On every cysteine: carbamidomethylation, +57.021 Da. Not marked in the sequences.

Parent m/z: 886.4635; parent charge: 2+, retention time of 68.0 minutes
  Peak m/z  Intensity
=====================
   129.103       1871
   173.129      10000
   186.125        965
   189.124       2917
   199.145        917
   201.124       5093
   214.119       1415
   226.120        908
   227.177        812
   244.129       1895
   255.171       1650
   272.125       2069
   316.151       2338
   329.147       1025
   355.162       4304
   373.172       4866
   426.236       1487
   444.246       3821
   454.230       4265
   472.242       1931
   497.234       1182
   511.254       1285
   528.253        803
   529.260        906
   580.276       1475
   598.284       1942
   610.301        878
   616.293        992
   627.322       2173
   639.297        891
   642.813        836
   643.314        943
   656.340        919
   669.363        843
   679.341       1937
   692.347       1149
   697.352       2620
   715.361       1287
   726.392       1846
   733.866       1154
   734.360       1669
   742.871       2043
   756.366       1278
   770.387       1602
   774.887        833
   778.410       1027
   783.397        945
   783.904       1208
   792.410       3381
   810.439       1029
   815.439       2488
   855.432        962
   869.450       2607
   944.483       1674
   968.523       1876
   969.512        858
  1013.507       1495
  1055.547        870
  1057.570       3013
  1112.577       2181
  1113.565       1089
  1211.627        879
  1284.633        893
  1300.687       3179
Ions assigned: 173.129 a2, 186.125 internal NV-CO, 189.124 y2, 199.145 internal VV, 201.124 b2, 214.119 internal NV, 226.120 internal VGS-H2O, 244.129 internal VGS, 272.125 internal VDG, 316.151 b3, 329.147 internal DGVG, 355.162 b4-H2O, 373.172 b4, 444.246 a5, 454.230 b5-H2O, 472.242 b5, 511.254 b6-H2O, 529.260 b6, 598.284 b7-H2O, 616.293 b7, 697.352 b8-H2O, 715.361 b8, 733.866 b15-H2O^2, 734.360 b15-NH3^2, 742.871 b15^2, 783.397 b16-H2O^2, 783.904 b16-H2O^2 M+1, 792.410 b16^2, 810.439 b9-H2O, 815.439 y8, 944.483 y9, 1057.570 y10, 1300.687 y13
ID: TVDGVGSVLEGNNKNVVA
Probability: 99%
Calculated monoisotopic mass: 1770.9112 Da; Bonds covered: 11 of 17; Order not shown by the fragments: T1-V2, G11-N15, V17-A18

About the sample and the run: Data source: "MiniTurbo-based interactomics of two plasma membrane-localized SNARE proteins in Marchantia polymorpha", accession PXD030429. The sample was obtained from Marchantia polymorpha. The protein sample was treated with trypsin for digestion. Run on Q Exactive, fragmented with HCD.